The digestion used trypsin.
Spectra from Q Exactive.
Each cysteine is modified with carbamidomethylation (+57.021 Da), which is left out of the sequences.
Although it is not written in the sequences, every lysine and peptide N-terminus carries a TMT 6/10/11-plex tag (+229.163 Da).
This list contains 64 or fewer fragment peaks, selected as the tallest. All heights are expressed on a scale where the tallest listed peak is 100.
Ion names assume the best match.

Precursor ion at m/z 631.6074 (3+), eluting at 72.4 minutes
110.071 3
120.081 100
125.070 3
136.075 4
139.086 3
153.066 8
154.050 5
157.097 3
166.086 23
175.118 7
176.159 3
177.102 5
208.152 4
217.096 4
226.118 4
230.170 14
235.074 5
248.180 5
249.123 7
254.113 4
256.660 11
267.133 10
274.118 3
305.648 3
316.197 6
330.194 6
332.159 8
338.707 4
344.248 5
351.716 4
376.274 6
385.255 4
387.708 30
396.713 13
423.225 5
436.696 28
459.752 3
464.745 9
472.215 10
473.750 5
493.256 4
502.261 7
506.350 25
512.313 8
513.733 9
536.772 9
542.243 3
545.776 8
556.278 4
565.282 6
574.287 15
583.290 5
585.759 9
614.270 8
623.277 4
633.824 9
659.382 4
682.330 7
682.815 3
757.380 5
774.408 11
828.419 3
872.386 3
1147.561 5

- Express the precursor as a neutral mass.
  Mass (neutral) 1891.800 Da, computed as (m/z − 1.00728) × 3.

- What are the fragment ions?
  immonium F: 120.08
y1: 166.09
cleaved tag: 230.17
SM[+15.9949] internal: 235.07
y2-H2O: 249.12
b3-H3PO4^2: 256.66
y2: 267.13
b3^2: 305.65
b4-H3PO4^2: 330.19
b5-H3PO4^2: 387.71
b6-H3PO4^2: 423.23
b5^2: 436.70
b6^2: 472.22
b7-H3PO4^2: 473.75
b8-H3PO4^2: 502.26
b3-H3PO4: 512.31
b7-H2O^2: 513.73
b8-H2O^2: 542.24
b9-H3PO4^2: 545.78
b10-H3PO4^2: 574.29
b9-H2O^2: 585.76
b10-H2O^2: 614.27
b10^2: 623.28
b4-H3PO4: 659.38
b5-H3PO4: 774.41
b5: 872.39
b10-H3PO4: 1147.56

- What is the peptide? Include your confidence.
  * RGS[+79.9663]FDATGSGFSM[+15.9949]TF, 99%

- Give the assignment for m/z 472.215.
  The peak at m/z 472.215 belongs to b6^2, i.e. the first 6 residues (RGSFDA), charge 2+.